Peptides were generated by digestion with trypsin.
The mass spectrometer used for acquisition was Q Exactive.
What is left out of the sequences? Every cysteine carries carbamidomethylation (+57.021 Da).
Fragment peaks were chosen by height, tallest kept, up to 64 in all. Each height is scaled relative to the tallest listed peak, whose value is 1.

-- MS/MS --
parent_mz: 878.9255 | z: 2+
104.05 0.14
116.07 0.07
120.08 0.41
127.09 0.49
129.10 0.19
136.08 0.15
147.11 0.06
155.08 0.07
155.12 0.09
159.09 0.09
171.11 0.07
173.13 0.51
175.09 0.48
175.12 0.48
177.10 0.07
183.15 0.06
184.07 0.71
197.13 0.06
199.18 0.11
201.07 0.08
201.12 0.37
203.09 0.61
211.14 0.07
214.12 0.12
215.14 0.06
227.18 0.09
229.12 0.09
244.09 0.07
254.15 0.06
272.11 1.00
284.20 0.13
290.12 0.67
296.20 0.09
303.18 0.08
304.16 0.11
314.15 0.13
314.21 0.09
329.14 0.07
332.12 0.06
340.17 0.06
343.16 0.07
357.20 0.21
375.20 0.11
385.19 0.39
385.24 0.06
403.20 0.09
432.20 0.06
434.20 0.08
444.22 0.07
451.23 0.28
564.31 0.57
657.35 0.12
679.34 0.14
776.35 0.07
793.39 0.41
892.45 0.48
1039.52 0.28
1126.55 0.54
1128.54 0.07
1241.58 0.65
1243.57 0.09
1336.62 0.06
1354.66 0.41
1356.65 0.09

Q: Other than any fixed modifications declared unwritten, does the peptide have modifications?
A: Yes, the following: deamidation on N6.

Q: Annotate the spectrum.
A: 175.12 = y1 +R; 304.16 = y2 +E; 451.23 = y3 +F; 564.31 = y4 +I; 679.34 = y5 +D; 793.39 = y6 +N; 892.45 = y7 +V; 1039.52 = y8 +F; 1126.55 = y9 +S; 1241.58 = y10 +N[+0.9840]; 1354.66 = y11 +L; 203.09 = b2 +AM; 290.12 = b3 +S; 403.20 = b4 +I; 434.20 = y3-NH3; 776.35 = y6-NH3; 272.11 = b3-H2O; 385.19 = b4-H2O; 175.09 = a2; 375.20 = a4; 173.13 = internal-SI-CO; 199.18 = internal-IL-CO; 201.12 = internal-SI; 214.12 = internal-VN; 227.18 = internal-IL; 229.12 = internal-LN[+0.9840]; 296.20 = internal-SIL-H2O; 314.21 = internal-SIL; 329.14 = internal-VND; 343.16 = internal-NDI; 104.05 = M immonium; 120.08 = F immonium

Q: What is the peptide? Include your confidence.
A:
#1 AMSILN[+0.9840]SFVNDIFER: 0.99

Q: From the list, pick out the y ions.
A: y1, y2, y3, y4, y5, y6, y7, y8, y9, y10 and y11.

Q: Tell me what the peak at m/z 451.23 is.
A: m/z: 451.23 | Ion: y3 | Description: the last 3 residues (FER), charge 1+

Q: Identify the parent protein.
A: Histone H2B (hh2b, P37210), residues 69 to 83.

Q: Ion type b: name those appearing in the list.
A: b2, b3 and b4.